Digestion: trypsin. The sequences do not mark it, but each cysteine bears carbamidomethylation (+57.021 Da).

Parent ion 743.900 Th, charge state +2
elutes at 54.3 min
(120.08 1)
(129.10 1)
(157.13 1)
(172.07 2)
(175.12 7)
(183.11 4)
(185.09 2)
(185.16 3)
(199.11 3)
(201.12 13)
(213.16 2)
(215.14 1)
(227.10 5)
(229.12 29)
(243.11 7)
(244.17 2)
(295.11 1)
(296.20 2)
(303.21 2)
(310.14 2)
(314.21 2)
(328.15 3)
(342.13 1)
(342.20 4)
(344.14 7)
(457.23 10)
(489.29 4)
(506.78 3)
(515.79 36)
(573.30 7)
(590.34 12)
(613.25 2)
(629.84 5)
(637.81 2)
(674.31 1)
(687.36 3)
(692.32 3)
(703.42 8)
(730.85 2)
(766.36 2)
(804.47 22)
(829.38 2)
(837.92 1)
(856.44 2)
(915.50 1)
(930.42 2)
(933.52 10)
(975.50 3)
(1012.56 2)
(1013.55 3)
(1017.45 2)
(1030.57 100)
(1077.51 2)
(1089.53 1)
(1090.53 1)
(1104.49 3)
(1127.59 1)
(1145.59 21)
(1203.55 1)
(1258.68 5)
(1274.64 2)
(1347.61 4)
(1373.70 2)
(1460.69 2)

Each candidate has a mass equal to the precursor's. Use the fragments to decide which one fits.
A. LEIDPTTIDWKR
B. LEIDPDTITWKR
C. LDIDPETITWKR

C; LDIDPETITWKR.

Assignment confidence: 99%
Fragment assignments: 175.12 [y1]; 199.11 [int. PE-CO]; 201.12 [a2]; 215.14 [int. TI]; 227.10 [int. PE]; 229.12 [b2]; 303.21 [y2]; 310.14 [int. PET-H2O]; 314.21 [a3]; 328.15 [int. PET]; 342.13 [int. DPE]; 342.20 [b3]; 344.14 [int. DID]; 457.23 [b4]; 489.29 [y3]; 506.78 [y8-H2O++]; 515.79 [y8++]; 573.30 [y9++]; 590.34 [y4]; 629.84 [y10++]; 687.36 [y11++]; 703.42 [y5]; 766.36 [b7-H2O]; 804.47 [y6]; 915.50 [y7-H2O]; 933.52 [y7]; 1012.56 [y8-H2O]; 1013.55 [y8-NH3]; 1030.57 [y8]; 1127.59 [y9-H2O]; 1145.59 [y9]; 1258.68 [y10]; 1373.70 [y11]
Probable second peptide in the scan: NGAITVTLLGSVSSTHGNSMGAR/3 at m/z 744.05, with 172.07 [b2]; 243.11 [b3]; 692.32 [y7]; 829.38 [y8]; 930.42 [y9]; 1017.45 [y10]; 1104.49 [y11]; 1203.55 [y12]; 1347.61 [y14]; 1460.69 [y15]